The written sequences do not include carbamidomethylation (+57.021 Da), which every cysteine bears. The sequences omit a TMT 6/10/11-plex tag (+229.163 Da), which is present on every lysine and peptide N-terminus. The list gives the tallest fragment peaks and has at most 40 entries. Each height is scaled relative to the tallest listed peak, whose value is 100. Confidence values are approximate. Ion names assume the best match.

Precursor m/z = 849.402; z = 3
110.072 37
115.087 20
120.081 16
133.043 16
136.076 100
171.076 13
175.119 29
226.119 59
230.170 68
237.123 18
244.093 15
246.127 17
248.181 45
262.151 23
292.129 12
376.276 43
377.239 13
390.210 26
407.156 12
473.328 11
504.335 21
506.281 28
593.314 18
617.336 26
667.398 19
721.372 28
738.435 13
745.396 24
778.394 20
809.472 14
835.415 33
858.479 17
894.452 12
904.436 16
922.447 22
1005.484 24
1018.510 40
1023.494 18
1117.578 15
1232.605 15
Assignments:
136.076: imm(Y)
230.170: intact tag
1018.510: y8
835.415: b6
175.119: y1
506.281: b2
721.372: b4
617.336: y5
390.210: y3
1005.484: b8-H2O
745.396: y6
262.151: y2
922.447: b7
778.394: b5
1023.494: b8
593.314: b3
858.479: y7
133.043: imm(C(cam))
904.436: b7-H2O
120.081: imm(F)
244.093: internal-QD
1117.578: y9
1232.605: y10
377.239: b1
894.452: a7
407.156: internal-YQD
292.129: internal-YQ
Peptide call: FESQGGSTYQDVCLQNIQSR - 90%
Formula: C104[13C]4H169N30[15N]O38S
Theoretical neutral mass: 2545.2070 Da
Intensity explained: 68%
Bonds covered: 17 of 19
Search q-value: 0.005
Organism: Plasmodium falciparum
Order not shown by the fragments: Y9-Q10, N16-I17

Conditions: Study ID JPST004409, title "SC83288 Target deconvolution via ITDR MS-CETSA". The sample analysed here came from Plasmodium falciparum. Peptides were generated by digestion with trypsin. Acquisition: HCD on Q Exactive.